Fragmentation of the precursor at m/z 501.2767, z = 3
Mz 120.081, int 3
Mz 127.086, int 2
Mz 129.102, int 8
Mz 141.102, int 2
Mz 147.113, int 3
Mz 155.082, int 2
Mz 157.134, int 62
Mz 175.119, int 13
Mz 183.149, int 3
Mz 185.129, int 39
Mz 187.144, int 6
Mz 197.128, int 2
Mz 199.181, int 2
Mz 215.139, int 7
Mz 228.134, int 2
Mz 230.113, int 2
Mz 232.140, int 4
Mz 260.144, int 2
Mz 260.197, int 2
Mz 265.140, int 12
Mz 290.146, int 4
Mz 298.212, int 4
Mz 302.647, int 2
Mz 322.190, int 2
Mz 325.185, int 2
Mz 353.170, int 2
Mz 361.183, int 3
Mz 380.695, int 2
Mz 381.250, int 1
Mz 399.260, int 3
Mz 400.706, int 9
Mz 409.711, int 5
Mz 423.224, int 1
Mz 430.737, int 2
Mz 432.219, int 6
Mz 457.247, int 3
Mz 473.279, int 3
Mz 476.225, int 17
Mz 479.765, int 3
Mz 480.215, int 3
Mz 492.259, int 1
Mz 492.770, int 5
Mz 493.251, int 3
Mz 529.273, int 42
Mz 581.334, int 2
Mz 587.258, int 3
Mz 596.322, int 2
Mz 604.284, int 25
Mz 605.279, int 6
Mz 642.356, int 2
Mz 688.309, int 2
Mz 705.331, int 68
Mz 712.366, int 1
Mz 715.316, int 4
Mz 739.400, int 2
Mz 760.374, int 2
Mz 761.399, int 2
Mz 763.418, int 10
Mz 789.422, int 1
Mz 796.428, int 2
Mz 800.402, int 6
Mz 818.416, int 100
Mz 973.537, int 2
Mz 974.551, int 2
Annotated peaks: Imm-F (120.081), y1+ (175.119), y2+ (232.140), b2+ (260.144), y5++ (265.140), y3+ (361.183), b8++ (430.737), y4+ (432.219), y5+ (529.273), y6+ (642.356), y7+ (739.400), b7+ (763.418), y8+ (796.428)
Possible peptides:
1) MKVFVTGPLPAEGR (prob. 0.99)
Mods: none
Share of listed intensity explained: 19%
Cleavages seen: 9 of 13
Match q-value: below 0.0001
Protein: Glyoxylate reductase/hydroxypyruvate reductase (Grhpr, Q91Z53)
Residues: 7-20
Measured neutral mass: 1500.808 Da
Residues the ladder does not order: M1-K2, V3-T6
Likely interfering peptide: AILTQWDR (2+, m/z 501.77): b2+ (185.129), y2+ (290.146), b3+ (298.212), b4+ (399.260), y3+ (476.225), y4+ (604.284), y5+ (705.331), y6+ (818.416)

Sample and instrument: The sample under study is from Mus musculus. Proteolytic enzyme: trypsin. Tandem mass spectra were obtained on Orbitrap Fusion Lumos by means of HCD fragmentation.